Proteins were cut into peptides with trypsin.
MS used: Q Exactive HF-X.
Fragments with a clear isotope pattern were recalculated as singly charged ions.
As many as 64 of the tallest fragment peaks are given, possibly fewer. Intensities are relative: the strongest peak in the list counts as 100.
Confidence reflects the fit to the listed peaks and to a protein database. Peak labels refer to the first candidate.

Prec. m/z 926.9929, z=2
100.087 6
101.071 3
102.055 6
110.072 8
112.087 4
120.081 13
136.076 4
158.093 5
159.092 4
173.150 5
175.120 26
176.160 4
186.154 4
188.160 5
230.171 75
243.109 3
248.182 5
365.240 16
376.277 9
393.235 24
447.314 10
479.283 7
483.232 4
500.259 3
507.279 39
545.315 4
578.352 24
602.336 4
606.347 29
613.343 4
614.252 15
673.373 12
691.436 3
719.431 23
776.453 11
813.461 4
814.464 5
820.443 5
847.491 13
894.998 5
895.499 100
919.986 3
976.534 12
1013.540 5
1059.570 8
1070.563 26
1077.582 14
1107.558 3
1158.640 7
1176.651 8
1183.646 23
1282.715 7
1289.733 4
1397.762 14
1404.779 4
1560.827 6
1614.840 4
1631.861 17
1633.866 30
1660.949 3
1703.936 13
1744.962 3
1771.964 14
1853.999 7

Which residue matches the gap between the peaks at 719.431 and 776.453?
A gap of 57.022 fits glycine (G), residue mass 57.021.

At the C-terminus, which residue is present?
The residue is arginine (R).

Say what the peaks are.
175.12: y1 +R
393.24: b1 +[TMT6plex]-Y
507.28: b2 +N
606.35: b3 +V
719.43: b4 +L
776.45: b5 +G
847.49: b6 +A
976.53: b7 +E
1077.58: b8 +T
1176.65: b9 +V
1289.73: b10 +L
158.09: y1-NH3
500.26: y4-CH4SO
613.34: y5-CH4SO
813.46: y7-CH4SO
1013.54: y9-CH4SO
1070.56: y10-CH4SO
1183.65: y11-CH4SO
1282.72: y12-CH4SO
1059.57: b8-H2O
1158.64: b9-H2O
365.24: a1
479.28: a2
578.35: a3
691.44: a4
895.00: precursor-CH4SO^2
101.07: immonium Q
102.06: immonium E
112.09: immonium R-NH3
136.08: immonium Y
230.17: cleaved tag

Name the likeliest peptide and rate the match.
[TMT6plex]-YNVLGAETVLNQM[Oxidation]R
Probability correct: 99%

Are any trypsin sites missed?
Count: 0.

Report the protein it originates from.
Heterogeneous nuclear ribonucleoprotein U-like protein 2 (HNRNPUL2, Q1KMD3), residues 481 to 494.

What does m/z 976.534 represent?
What appears at m/z 976.534 is b7, namely the first 7 residues (YNVLGAE), charge 1+.